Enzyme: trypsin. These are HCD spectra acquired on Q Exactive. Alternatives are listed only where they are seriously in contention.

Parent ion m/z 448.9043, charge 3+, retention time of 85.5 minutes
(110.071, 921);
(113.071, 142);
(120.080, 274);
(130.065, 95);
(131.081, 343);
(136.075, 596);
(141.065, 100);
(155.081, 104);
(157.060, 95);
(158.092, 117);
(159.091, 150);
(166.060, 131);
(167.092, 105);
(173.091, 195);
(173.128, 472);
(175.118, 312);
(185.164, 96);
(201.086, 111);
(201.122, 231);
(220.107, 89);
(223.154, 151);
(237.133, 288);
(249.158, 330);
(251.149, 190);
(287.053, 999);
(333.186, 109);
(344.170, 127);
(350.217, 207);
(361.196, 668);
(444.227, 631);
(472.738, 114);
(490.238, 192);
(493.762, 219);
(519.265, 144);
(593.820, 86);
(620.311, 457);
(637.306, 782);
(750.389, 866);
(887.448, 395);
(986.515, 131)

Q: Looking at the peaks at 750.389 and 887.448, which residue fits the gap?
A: The gap is 137.059, which matches histidine (H), residue mass 137.059.

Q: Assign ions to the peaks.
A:
110.071,imm. H
120.080,imm. F
131.081,a1
158.092,y1-NH3
159.091,imm. W
173.128,int. SI-CO
175.118,y1
201.122,int. SI
223.154,int. HL-CO
237.133,int. VH
251.149,int. HL
344.170,y2-NH3
350.217,int. IVH
361.196,y2
444.227,y6^2
490.238,y3
493.762,y7^2
593.820,y9^2
637.306,y4
750.389,y5
887.448,y6
986.515,y7

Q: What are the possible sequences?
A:
1. [Carbamidomethyl]-TSIVHLFEWR, probability 85%
2. other, probability 15%

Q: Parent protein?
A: Pancreatic alpha-amylase (AMY2A, P04746, Homo sapiens), residues 26 to 35 (not unique: other genes encoding it, 2).

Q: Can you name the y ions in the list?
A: y1, y2, y3, y4, y5, y6, y7 and y9.

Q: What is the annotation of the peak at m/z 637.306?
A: Ion y4 is the peak at m/z 637.306: the last 4 residues (FEWR), charge 1+.